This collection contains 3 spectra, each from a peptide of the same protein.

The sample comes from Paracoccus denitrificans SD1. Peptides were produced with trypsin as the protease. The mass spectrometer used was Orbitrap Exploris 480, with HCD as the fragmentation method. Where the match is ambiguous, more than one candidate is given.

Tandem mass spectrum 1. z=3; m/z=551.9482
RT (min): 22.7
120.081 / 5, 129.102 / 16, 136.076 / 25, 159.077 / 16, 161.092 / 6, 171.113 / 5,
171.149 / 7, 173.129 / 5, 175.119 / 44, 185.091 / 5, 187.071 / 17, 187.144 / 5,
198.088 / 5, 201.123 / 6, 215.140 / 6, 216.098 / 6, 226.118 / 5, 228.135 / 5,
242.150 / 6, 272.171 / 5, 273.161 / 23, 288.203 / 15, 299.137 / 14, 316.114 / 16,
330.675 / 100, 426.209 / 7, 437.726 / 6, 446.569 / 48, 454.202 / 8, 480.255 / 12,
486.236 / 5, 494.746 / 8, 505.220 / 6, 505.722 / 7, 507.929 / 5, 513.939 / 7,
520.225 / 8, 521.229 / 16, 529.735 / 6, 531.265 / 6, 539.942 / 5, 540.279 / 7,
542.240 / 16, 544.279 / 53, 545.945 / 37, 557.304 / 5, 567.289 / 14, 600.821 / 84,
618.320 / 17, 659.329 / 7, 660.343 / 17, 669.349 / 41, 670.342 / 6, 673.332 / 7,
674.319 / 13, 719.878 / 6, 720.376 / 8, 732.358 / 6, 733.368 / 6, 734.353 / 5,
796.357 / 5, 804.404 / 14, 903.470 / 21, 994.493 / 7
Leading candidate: GGTTHIVNVDDRVN(+0.98)R
How sure: very strong
Interpreted peaks:
159.077  internal-GT
175.119  y1
198.088  b3-H2O
216.098  b3
273.161  y4²⁺
299.137  b4-H2O
330.675  y5²⁺
426.209  a5
437.726  y7²⁺
454.202  b5
480.255  y12³⁺
486.236  y8-NH3²⁺
494.746  y8²⁺
544.279  y9²⁺
545.945  precursor-H2O³⁺
567.289  b6
600.821  y10²⁺
660.343  y5
669.349  y11²⁺
719.878  y12²⁺
720.376  y12²⁺ 13C
994.493  b10

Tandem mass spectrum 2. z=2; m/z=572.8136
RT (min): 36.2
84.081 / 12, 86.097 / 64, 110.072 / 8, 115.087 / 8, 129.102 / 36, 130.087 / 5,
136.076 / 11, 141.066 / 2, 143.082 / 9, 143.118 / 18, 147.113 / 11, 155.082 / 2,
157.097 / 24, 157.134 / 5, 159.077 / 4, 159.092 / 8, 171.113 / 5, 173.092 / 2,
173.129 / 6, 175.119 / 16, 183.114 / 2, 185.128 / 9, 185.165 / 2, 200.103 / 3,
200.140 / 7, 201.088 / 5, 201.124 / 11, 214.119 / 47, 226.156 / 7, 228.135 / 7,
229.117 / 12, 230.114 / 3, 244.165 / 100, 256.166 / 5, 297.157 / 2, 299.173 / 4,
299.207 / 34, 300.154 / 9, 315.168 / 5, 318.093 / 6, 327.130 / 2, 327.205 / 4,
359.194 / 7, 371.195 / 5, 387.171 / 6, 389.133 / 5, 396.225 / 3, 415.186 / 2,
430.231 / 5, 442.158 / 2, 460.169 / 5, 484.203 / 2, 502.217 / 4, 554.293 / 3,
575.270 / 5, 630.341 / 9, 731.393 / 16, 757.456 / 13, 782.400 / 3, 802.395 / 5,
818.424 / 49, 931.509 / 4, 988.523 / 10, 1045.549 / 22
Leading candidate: VGGLSTSLADPK
How sure: very strong
Interpreted peaks:
84.081  imm. K-NH3
86.097  imm. L/I
129.102  a2
130.087  y1-NH3
143.118  internal-GL-CO
147.113  y1
157.097  b2
157.134  internal-LA-CO
171.113  internal-GL
173.129  internal-LS-CO
183.114  internal-LS-H2O
185.128  internal-LA
201.124  internal-LS
214.119  b3
226.156  y2-H2O
228.135  internal-GGL
244.165  y2
299.207  a4
300.154  internal-LAD
315.168  internal-GGLS
327.205  b4
359.194  y3
396.225  b5-H2O
430.231  y4
630.341  y6
731.393  y7
818.424  y8
931.509  y9
988.523  y10
1045.549  y11

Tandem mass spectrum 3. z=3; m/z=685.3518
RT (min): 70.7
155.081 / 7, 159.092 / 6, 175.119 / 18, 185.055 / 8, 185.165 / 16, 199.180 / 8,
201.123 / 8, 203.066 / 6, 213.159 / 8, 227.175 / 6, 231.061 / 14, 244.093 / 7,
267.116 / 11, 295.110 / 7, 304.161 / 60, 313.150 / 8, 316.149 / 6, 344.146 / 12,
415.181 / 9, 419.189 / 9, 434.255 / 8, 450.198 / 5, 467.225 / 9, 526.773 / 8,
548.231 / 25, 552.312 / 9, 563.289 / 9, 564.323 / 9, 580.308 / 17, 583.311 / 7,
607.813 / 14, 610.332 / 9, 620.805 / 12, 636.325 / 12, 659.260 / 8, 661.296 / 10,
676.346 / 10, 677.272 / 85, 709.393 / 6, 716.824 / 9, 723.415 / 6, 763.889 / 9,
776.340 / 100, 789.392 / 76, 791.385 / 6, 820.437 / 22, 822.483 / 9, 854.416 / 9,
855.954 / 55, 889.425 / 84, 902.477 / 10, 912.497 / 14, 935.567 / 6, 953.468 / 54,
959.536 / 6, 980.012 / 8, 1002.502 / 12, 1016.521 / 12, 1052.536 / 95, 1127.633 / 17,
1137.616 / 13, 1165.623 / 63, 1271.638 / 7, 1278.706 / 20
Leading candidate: N(+0.98)DIALRPGDVILVEEDER
How sure: very strong
Interpreted peaks:
155.081  internal-PG
175.119  y1
185.165  internal-VI-CO
199.180  internal-IL-CO
203.066  a2
213.159  internal-VI
227.175  internal-IL
231.061  b2
304.161  y2
316.149  a3
344.146  b3
415.181  b4
419.189  y3
526.773  b10²⁺
548.231  y4
583.311  b11²⁺
659.260  y5-H2O
677.272  y5
763.889  y13²⁺
776.340  y6
820.437  y14²⁺
855.954  y15²⁺
889.425  y7
912.497  y16²⁺
953.468  b9
1002.502  y8
1052.536  b10
1165.623  b11
1278.706  b12

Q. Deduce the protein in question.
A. Polysaccharide export protein (Pden_1559, A1B2B5).

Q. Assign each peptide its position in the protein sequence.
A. GGTTHIVNVDDRVNR (60-74), NDIALRPGDVILVEEDER (248-265), VGGLSTSLADPK (295-306).

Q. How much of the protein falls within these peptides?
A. 45 of its 392 residues (11%).